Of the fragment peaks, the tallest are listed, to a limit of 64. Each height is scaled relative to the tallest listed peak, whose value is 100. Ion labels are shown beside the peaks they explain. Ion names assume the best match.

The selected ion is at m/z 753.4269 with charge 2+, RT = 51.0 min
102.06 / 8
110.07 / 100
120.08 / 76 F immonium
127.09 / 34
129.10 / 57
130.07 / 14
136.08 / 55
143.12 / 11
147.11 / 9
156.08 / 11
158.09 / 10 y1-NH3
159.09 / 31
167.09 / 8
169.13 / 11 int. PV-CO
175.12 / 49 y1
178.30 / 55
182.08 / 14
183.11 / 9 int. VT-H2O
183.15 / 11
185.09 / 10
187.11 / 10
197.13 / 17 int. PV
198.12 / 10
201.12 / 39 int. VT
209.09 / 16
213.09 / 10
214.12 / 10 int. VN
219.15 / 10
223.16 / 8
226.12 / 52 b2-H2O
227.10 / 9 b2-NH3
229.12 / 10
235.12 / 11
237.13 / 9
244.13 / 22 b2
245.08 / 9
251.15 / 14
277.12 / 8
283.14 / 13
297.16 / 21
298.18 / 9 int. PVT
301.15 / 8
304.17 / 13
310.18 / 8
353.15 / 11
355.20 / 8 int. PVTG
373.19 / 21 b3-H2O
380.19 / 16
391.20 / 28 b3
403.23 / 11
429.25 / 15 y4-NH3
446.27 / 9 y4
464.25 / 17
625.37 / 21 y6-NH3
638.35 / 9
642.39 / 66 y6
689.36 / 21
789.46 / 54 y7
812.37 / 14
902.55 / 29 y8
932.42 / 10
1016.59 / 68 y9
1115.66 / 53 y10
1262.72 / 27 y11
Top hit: DKFVNLFPVTGLR 0.99
Calculated monoisotopic mass: 1504.8402 Da | Mass error: -0.6 ppm | Protein: Laminin subunit alpha (O3P69_010835, A0AAW0TGI6) | Position in protein: 2887-2899 | Order not fixed by the main ion series: D1-K2, P8-V9, T10-L12

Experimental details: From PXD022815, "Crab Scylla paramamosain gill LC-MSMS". The sample is from Scylla paramamosain. Gill proteins extracted with 8 M urea and sonication, cleaned up, separated by SDS-PAGE in five fractions, in-gel trypsin digestion, fractions pooled; C18 nanoLC with 194 min gradient on Orbitrap Fusion Lumos, DDA HCD; MaxQuant LFQ. Digested with trypsin. MS instrument: Orbitrap Fusion Lumos | fragmentation: HCD.